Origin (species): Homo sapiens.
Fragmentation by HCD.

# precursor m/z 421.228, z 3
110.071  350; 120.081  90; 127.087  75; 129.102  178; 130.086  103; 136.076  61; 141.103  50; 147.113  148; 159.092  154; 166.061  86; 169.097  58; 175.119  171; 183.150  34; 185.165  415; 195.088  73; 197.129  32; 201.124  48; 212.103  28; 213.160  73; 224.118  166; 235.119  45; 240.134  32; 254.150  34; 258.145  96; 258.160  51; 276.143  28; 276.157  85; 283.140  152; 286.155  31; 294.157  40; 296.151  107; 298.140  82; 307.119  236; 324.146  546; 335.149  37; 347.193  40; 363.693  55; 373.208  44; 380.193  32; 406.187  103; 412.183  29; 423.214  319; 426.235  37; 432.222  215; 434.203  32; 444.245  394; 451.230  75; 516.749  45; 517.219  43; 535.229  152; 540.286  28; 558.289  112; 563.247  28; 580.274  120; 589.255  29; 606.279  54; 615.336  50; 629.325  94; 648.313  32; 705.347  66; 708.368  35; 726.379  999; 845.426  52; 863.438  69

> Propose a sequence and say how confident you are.
IVWHPANPAEK (near certain, 99%)

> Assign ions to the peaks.
  110.071 imm H
  129.102 y1-H2O
  130.086 y1-NH3
  141.103 int PA-CO
  147.113 y1
  159.092 imm W
  169.097 int PA
  185.165 a2
  212.103 int NP
  213.160 b2
  235.119 int HP
  258.145 y2-H2O
  258.160 int VW-CO
  276.157 y2
  283.140 int PAN
  286.155 int VW
  296.151 int WH-CO
  298.140 int PAE
  324.146 int WH
  347.193 y3
  363.693 y7++
  380.193 int PANP
  412.183 int NPAE
  423.214 y8-H2O++
  426.235 y4-H2O
  432.222 y8++
  444.245 y4
  451.230 int PANPA
  516.749 y9-NH3++
  558.289 y5
  580.274 int PANPAE
  615.336 b5-H2O
  629.325 y6
  708.368 y7-H2O
  726.379 y7
  845.426 y8-H2O
  863.438 y8

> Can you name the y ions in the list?
y1, y2, y3, y4, y5, y6, y7 and y8.

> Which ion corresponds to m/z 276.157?
mz=276.157; ion=y2; description=the last 2 residues (EK), charge 1+

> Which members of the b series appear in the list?
b2.